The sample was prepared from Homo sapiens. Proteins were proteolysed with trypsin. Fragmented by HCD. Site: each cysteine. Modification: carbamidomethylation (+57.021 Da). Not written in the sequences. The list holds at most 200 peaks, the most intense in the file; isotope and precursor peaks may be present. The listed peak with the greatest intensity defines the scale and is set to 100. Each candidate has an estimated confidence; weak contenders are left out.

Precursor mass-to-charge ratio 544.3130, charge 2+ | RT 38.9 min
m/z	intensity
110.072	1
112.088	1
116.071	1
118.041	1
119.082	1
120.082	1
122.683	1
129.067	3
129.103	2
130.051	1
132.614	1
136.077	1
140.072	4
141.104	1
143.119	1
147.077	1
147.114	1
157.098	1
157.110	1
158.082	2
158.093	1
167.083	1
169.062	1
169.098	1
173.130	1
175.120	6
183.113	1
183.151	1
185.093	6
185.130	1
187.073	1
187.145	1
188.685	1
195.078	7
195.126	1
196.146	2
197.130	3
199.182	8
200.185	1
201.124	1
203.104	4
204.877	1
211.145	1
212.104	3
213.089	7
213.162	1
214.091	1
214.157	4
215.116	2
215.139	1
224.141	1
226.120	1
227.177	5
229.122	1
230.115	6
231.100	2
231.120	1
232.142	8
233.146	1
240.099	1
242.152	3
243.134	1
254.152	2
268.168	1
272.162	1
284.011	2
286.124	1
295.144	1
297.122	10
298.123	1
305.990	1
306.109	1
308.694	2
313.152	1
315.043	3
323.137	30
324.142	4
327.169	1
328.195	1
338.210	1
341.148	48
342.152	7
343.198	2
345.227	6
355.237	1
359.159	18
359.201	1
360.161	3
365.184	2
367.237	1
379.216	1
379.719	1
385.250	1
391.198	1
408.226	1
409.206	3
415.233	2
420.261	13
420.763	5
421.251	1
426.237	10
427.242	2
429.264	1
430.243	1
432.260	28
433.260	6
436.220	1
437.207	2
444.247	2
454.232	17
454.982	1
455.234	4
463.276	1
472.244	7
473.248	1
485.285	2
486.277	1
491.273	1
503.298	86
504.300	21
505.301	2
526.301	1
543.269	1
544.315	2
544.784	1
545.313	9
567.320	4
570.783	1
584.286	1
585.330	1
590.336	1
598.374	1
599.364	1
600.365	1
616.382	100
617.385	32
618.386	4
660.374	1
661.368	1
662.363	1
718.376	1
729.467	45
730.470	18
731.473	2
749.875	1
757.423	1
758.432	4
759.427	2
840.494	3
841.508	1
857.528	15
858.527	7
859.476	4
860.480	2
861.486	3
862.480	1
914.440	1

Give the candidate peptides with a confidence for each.
ETQIIASIGR 99%

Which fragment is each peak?
175.120 [y1 +R] | 232.142 [y2 +G] | 345.227 [y3 +I] | 432.260 [y4 +S] | 503.298 [y5 +A] | 616.382 [y6 +I] | 308.694 [y6++] | 729.467 [y7 +I] | 857.528 [y8 +Q] | 429.264 [y8++] | 231.100 [b2 +ET] | 359.159 [b3 +Q] | 472.244 [b4 +I] | 585.330 [b5 +I] | 157.110 [y1-H2O] | 158.093 [y1-NH3] | 215.116 [y2-NH3] | 415.233 [y4-NH3] | 485.285 [y5-H2O] | 598.374 [y6-H2O] | 840.494 [y8-NH3] | 420.261 [y8-H2O++] | 213.089 [b2-H2O] | 341.148 [b3-H2O] | 454.232 [b4-H2O] | 567.320 [b5-H2O] | 203.104 [a2] | 444.247 [a4] | 544.315 [precursor++] | 173.130 [int(SI-CO)] | 183.113 [int(SI-H2O)] | 185.130 [int(IA)] | 199.182 [int(II-CO)] | 201.124 [int(SI)] | 212.104 [int(TQ-H2O)] | 214.157 [int(QI-CO)] | 227.177 [int(II)] | 230.115 [int(TQ)] | 242.152 [int(QI)] | 254.152 [int(IAS-H2O)] | 272.162 [int(IAS)] | 343.198 [int(TQI)] | 355.237 [int(QII)] | 385.250 [int(IIAS)] | 112.088 [imm. R-NH3] | 200.185 [int(II-CO) iso1] | 214.091 [b2-H2O iso1] | 231.120 [int(TQ) iso1] | 233.146 [y2 iso1] | 342.152 [b3-H2O iso1] | 360.161 [b3 iso1] | 420.763 [y8-H2O++ iso1] | 433.260 [y4 iso1] | 455.234 [b4-H2O iso1] | 473.248 [b4 iso1] | 504.300 [y5 iso1] | 505.301 [y5 iso2] | 617.385 [y6 iso1] | 618.386 [y6 iso2] | 730.470 [y7 iso1] | 731.473 [y7 iso2] | 858.527 [y8 iso1]

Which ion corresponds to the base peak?
The ion y6 gives the peak at m/z 616.382; it corresponds to the last 6 residues (IASIGR), charge 1+.

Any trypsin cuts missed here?
No missed cleavages.

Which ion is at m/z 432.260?
That peak, m/z 432.260, is y4: the last 4 residues (SIGR), charge 1+.

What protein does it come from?
IQ motif and ubiquitin-like domain-containing protein (IQUB, Q8NA54), residues 441 to 450.